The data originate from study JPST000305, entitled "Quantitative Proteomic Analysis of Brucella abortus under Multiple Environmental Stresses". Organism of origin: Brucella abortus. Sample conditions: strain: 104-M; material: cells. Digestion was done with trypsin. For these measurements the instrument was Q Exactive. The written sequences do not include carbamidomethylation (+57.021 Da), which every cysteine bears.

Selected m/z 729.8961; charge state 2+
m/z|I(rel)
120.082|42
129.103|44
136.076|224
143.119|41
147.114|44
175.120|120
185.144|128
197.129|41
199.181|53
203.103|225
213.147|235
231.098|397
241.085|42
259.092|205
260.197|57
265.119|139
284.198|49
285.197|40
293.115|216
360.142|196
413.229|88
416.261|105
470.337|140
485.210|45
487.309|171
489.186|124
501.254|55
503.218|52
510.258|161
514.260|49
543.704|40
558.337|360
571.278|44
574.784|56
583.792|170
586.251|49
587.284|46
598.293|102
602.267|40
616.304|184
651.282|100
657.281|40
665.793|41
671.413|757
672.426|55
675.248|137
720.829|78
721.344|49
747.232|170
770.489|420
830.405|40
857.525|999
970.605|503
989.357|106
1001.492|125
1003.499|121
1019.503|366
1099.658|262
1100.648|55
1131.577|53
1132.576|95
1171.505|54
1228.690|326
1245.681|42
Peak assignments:
y_1 +R 175.12
y_4 +AVA 416.26
y_6 +AA 558.34
y_7 +L 671.41
y_8 +V 770.49
y_9 +S 857.53
y_10 +L 970.61
y_11 +E 1099.66
y_12 +E 1228.69
b_2 +TE 231.10
b_3 +E 360.14
b_4 +E 489.19
b_5 +L 602.27
a_2 203.10
int(EE-H2O) 241.09
int(EE) 259.09
int(VLA) 284.20
Candidate: TEEELSVLAAAVAR
Match confidence: firm
Competing matches: none in contention
Formula: C62H107N17O23; Monoisotopic mass: 1457.7726 Da; Precursor error: +3.5 ppm; Cleavages seen: 9 of 13; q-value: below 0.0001; Organism: Brucella abortus; Neutral mass: 1457.778 Da